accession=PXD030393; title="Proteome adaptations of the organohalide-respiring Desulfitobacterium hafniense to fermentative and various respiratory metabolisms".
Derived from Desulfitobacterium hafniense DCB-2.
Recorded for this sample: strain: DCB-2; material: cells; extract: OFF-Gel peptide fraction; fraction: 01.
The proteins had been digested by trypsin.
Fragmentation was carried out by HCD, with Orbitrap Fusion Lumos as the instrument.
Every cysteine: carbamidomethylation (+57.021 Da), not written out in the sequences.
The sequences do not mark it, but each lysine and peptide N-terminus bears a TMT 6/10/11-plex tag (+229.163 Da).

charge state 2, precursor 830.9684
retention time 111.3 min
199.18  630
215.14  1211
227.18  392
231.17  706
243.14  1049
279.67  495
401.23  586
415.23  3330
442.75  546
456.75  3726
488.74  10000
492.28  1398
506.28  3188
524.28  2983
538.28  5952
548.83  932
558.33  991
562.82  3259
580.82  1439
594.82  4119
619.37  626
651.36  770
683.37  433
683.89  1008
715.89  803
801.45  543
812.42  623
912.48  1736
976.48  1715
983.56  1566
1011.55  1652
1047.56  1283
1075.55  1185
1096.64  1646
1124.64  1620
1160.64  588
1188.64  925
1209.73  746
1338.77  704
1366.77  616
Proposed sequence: RGDAAEM(ox)VLIELV
Estimated confidence: 99%
Molecular formula: C69[13C]4H126N17[15N]O23S
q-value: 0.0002
Source protein: Large ribosomal subunit protein bL17 (rplQ, B8G1Z5)
Location: 100-112
Protein's organism: Desulfitobacterium hafniense
Precursor neutral mass: 1659.922 Da
Residues the ladder does not order: R1-D3, A4-E6, L12-V13
Fragment ions: 231.17 [y_2], 558.33 [b_3], 415.23 [b_6^2], 976.48 [b_7], 488.74 [b_7^2], 1075.55 [b_8], 538.28 [b_8^2], 1188.64 [b_9], 594.82 [b_9^2], 651.36 [b_10^2], 715.89 [b_11^2], 683.37 [b_5-NH3], 812.42 [b_6-NH3], 912.48 [b_7-CH4SO], 1011.55 [b_8-CH4SO], 1124.64 [b_9-CH4SO], 1366.77 [b_11-CH4SO], 1047.56 [a_8], 1160.64 [a_9], 199.18 [int(LI-CO)], 215.14 [int(IE-CO)], 227.18 [int(LI)], 243.14 [int(IE)]